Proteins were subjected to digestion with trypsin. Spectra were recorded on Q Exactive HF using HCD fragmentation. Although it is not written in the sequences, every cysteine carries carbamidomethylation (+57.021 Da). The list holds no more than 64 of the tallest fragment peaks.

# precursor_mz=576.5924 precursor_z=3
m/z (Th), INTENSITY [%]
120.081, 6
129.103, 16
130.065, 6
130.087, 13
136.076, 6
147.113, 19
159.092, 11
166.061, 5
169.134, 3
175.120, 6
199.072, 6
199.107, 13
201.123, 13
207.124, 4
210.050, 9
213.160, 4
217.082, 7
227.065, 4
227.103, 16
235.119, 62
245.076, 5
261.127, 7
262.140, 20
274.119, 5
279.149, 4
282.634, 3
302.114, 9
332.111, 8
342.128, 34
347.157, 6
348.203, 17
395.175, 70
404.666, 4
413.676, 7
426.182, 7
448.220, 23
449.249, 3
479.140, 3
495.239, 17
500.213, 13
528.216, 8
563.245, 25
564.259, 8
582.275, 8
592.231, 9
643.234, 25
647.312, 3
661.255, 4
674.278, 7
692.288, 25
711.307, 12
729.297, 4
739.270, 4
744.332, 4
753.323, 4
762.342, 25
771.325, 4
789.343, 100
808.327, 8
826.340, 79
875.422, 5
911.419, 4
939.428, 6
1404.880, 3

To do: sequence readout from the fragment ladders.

The precursor appears at m/z 576.5924 with charge 3+; its neutral mass is 1726.755 Da.

In the y series, reading runs from the C-terminus and begins at water plus a proton (19.018):
y1 147.113: +128.095 = K
y2 262.140: +115.027 = D
y3 448.220: +186.080 = W
y4 563.245: +115.025 = D
y5 692.288: +129.043 = E
y6 789.343: +97.055 = P
Whole peptide (MH+) minus the last y ion: 938.42 = a gap, left open

b series (read from the N-terminus; start 1.007, a proton):
b2 235.119: +234.112 = a gap consistent with A + Y, or F + S, or H + P
b3 348.203: +113.084 = L/I
b4 495.239: +147.036 = M(+15.99)
b5 582.275: +87.036 = S
b6 711.307: +129.032 = E
b7 826.340: +115.033 = D
b8 939.428: +113.088 = L/I

That gives {234.112}LM[Oxidation]SEDLPEDWDK; these steps do not settle the rest. Read L as L or I.

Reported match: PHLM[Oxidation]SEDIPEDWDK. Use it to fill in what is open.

PH accounts for the 234.112 gap (calc. 234.112).
Whole peptide: calculated 1726.751 Da, measured 1726.755.

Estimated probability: 0.99
Labelled peaks:
* 147.113 = y1+
* 262.140 = y2+
* 448.220 = y3+
* 563.245 = y4+
* 692.288 = y5+
* 789.343 = y6+
* 395.175 = y6++
* 235.119 = b2+
* 348.203 = b3+
* 495.239 = b4+
* 582.275 = b5+
* 711.307 = b6+
* 826.340 = b7+
* 413.676 = b7++
* 939.428 = b8+
* 129.103 = y1-H2O+
* 130.087 = y1-NH3+
* 674.278 = y5-H2O+
* 771.325 = y6-H2O+
* 564.259 = b5-H2O+
* 282.634 = b5-H2O++
* 647.312 = b6-CH4SO+
* 347.157 = b6-H2O++
* 762.342 = b7-CH4SO+
* 808.327 = b7-H2O+
* 404.666 = b7-H2O++
* 875.422 = b8-CH4SO+
* 207.124 = a2+
* 199.072 = internal SE-H2O
* 199.107 = internal PE-CO
* 217.082 = internal SE
* 227.065 = internal ED-H2O
* 227.103 = internal PE
* 245.076 = internal ED
* 261.127 = internal LM[Oxidation]
* 274.119 = internal DW-CO
* 302.114 = internal DW
* 332.111 = internal SED
* 342.128 = internal PED
* 643.234 = internal PEDWD
* 159.092 = W immonium